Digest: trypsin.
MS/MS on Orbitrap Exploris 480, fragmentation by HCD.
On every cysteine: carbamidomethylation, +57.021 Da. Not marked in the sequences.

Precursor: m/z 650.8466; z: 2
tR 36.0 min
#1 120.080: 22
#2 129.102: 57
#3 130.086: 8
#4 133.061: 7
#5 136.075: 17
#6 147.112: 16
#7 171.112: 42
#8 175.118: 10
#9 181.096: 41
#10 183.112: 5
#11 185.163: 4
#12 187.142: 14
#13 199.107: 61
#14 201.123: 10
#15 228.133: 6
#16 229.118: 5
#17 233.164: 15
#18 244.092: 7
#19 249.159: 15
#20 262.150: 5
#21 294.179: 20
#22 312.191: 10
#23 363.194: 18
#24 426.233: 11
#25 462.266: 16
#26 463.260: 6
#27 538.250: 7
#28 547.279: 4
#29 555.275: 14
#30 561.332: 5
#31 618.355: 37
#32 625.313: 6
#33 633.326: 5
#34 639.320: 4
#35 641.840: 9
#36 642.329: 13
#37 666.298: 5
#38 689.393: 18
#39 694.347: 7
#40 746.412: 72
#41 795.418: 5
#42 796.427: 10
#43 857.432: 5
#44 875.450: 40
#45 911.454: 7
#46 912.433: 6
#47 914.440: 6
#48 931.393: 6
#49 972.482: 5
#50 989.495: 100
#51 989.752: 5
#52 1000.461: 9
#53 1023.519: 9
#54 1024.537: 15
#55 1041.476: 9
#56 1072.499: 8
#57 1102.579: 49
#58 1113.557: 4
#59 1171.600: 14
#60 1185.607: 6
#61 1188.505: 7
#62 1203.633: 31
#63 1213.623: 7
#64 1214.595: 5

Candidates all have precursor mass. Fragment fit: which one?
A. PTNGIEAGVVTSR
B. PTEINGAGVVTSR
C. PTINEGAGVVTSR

Candidate C: PTINEGAGVVTSR. Looking at matched b and y ions, we get 10 for A, 12 for B and 16 for C.

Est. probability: 99%
Assigned peaks:
175.118 y1
262.150 y2
363.194 y3
462.266 y4
561.332 y5
618.355 y6
689.393 y7
746.412 y8
875.450 y9
989.495 y10
1102.579 y11
1203.633 y12
199.107 b2
312.191 b3
426.233 b4
555.275 b5
972.482 y10-17
1185.607 y12-18
181.096 b2-18
294.179 b3-18
538.250 b5-17
666.298 b7-17
171.112 a2
641.840 prec-18(2+)
642.329 prec-17(2+)
183.112 internal-VT-18
201.123 internal-VT
228.133 internal-IN
244.092 internal-NE